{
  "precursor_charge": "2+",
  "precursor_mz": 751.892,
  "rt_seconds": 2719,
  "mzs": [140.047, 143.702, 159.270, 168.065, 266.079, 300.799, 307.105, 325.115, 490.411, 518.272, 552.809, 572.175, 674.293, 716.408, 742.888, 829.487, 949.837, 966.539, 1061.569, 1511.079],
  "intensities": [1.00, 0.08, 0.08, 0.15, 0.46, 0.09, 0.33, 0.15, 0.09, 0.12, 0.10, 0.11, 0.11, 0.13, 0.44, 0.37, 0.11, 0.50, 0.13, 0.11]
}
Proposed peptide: EAQAHHLVVGSQAR (90%)
Mods: none; Cleavages seen: 4 of 13; Source protein: Urocanate hydratase (NEMVEDRAFT_v1g239590, A7RNH9); Position in protein: 497-510; Organism: Nematostella vectensis
Fragment ions:
  518.272 y5+
  674.293 b6+
  716.408 y7+
  742.888 parent-H2O++
  829.487 y8+
  966.539 y9+

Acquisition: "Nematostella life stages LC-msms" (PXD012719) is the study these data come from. The analysed material came from Nematostella vectensis. Peptides were generated by digestion with trypsin. MS/MS on Q Exactive, fragmentation by HCD.